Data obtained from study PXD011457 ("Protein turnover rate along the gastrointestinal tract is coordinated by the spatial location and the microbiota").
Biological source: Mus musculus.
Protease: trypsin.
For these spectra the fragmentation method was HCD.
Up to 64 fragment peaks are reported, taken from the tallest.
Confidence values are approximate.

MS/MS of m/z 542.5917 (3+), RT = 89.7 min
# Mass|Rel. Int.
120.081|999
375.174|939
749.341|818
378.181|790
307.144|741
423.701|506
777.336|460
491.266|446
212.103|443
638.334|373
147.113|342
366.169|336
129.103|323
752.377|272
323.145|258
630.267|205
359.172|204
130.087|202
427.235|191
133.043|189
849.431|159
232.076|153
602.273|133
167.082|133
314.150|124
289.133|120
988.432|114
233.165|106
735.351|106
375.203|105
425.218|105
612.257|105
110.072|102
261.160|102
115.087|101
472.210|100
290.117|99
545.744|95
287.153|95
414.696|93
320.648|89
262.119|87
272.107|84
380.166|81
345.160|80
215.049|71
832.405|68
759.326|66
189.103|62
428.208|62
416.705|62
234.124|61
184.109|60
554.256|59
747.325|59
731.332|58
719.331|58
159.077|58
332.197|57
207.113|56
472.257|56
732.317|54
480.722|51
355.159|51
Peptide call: C(+39.99)KRDSFPNFLAC(+57.02)K [0.75]
Observed mass: 1624.753 Da
Fragment assignments:
120.081 → F immonium
129.103 → y1-H2O
130.087 → y1-NH3
133.043 → C(cam) immonium
147.113 → y1
184.109 → int. PN-CO
212.103 → int. PN
232.076 → int. AC(+57.02)
233.165 → int. FL-CO
234.124 → int. NF-CO
261.160 → int. FL
262.119 → int. NF
272.107 → b2
289.133 → y2-H2O
290.117 → y2-NH3
307.144 → y2
332.197 → int. FLA
345.160 → int. LAC(+57.02)
359.172 → int. FPN
375.203 → int. NFL
378.181 → y3
380.166 → b6-H2O 2+
416.705 → y7-NH3 2+
425.218 → y7 2+
428.208 → b3
472.257 → int. PNFL
491.266 → y4
602.273 → a5
612.257 → b5-H2O
630.267 → b5
638.334 → y5
731.332 → b12-H2O 2+
735.351 → y6-NH3
749.341 → a6
752.377 → y6
759.326 → b6-H2O
777.336 → b6
832.405 → y7-NH3
849.431 → y7
988.432 → b8